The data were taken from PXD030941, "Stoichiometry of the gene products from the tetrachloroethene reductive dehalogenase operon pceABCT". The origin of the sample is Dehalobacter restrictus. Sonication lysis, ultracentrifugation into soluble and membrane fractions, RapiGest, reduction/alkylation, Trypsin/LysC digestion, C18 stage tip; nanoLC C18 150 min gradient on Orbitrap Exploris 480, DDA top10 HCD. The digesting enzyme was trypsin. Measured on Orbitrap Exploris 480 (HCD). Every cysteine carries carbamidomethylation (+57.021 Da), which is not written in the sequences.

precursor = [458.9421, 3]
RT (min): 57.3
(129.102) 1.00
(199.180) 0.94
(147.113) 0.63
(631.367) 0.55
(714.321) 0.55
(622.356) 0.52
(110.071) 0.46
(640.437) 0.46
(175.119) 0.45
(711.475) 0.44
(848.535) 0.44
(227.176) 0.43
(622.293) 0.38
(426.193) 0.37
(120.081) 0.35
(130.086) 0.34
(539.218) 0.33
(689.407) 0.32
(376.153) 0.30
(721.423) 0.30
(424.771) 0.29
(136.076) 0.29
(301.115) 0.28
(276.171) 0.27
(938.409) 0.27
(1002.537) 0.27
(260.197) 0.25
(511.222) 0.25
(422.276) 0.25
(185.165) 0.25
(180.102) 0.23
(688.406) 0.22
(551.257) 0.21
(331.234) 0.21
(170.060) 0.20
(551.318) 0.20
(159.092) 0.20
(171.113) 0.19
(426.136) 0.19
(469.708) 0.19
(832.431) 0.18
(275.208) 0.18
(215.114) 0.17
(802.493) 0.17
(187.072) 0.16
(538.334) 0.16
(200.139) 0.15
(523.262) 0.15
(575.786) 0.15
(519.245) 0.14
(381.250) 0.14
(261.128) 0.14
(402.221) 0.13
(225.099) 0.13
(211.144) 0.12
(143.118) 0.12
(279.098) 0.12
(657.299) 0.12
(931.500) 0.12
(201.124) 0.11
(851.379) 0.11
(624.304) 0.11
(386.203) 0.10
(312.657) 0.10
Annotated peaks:
y1	147.113
y2	260.197
y3	331.234
y6	640.437
y7	711.475
y8	848.535
y8^2	424.771
y10^2	538.334
y12^2	631.367
b2	171.113
b8	832.431
y1-H2O	129.102
y1-NH3	130.086
y12-H2O^2	622.356
a2	143.118
int(GEN)	301.115
int(APLV)	381.250
imm. H	110.071
Match: IGENIHAPLVALK
Chance of being right: 99%
Chemical formula: C63H107N17O17 | Calculated mass: 1373.8031 Da | Error: +1.0 ppm | Matched intensity: 38% | Cleavages seen: 10 of 12 | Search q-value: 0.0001 | Protein: Pyruvate ferredoxin oxidoreductase (GQ588_07950, A0A857DK89) | Protein positions: 52-64 | Organism: Dehalobacter restrictus | Stretches of unproven order: N4-I5, L9-V10
Probably mixed in: LM[+15.9949]DYIVAEFKK, 3+, precursor 458.24. Ions: b2 261.128, y2 275.208, b3 376.153, y3 422.276, b4 539.218, y4 551.318, y6 721.423